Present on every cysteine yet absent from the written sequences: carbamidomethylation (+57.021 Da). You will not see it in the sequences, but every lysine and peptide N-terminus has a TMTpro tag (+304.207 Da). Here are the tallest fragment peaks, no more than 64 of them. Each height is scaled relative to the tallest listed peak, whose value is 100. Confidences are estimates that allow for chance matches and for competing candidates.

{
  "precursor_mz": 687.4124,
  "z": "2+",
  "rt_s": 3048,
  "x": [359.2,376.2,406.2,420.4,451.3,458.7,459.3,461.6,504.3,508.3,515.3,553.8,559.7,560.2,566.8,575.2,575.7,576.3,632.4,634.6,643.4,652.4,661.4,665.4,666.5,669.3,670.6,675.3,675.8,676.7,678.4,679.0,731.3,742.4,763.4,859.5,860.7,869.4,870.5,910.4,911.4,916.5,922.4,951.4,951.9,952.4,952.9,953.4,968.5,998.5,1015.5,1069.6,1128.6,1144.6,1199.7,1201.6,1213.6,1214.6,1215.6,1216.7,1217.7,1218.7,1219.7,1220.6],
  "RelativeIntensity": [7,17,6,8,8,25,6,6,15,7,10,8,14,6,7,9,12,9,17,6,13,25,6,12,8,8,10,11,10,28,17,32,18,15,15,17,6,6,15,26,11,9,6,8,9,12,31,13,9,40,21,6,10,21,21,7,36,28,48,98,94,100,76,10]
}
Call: AQQVQGVIAR, very strong, 99%
Molecular formula: C53[13C]7H105N17[15N]2O17
Calculated monoisotopic mass: 1372.8111 Da
Precursor mass error: -0.6 ppm
Matched intensity: 21%
Bonds covered: 9 of 9
Protein: Formaldehyde dehydrogenase MscR, NAD/mycothiol-dependent / S-nitrosomycothiol reductase MscR (KY5_7790, A0A291QMM6)
Location: 2-11
Peaks accounted for:
  359.2 y3
  376.2 b1
  504.3 b2
  515.3 y5
  632.4 b3
  643.4 y6
  678.4 parent-H2O++
  731.3 b4
  742.4 y7
  859.5 b5
  870.5 y8
  916.5 b6
  998.5 y9
  1015.5 b7
  1128.6 b8
  1199.7 b9

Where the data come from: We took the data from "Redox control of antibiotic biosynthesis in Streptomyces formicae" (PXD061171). Derived from Streptomyces formicae. Protein digestion was performed with trypsin. Spectra were acquired by CID fragmentation; the instrument was Orbitrap Eclipse. Fragment m/z values are accurate only to about 0.5.